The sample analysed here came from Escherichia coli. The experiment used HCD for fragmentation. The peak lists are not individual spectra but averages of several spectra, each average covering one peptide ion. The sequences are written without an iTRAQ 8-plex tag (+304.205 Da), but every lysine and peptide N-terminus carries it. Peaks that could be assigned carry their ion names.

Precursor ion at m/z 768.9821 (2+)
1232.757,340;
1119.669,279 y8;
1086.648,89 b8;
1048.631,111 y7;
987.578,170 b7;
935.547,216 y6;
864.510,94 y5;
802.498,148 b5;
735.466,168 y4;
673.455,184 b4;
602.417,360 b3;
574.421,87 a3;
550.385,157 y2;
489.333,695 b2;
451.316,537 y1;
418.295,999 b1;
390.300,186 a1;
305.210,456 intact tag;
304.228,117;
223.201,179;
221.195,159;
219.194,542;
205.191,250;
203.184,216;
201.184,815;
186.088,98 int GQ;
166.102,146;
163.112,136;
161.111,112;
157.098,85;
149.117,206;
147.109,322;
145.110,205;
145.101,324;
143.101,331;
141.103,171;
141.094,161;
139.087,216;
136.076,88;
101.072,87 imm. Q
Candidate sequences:
1) IAIAEGQVK [0.99]
Theoretical neutral mass: 1535.9497 Da
Source protein: Putative RNA-binding protein YbcJ (ybcJ, P0AAS7)
Species: Escherichia coli
Stretches of unproven order: G6-Q7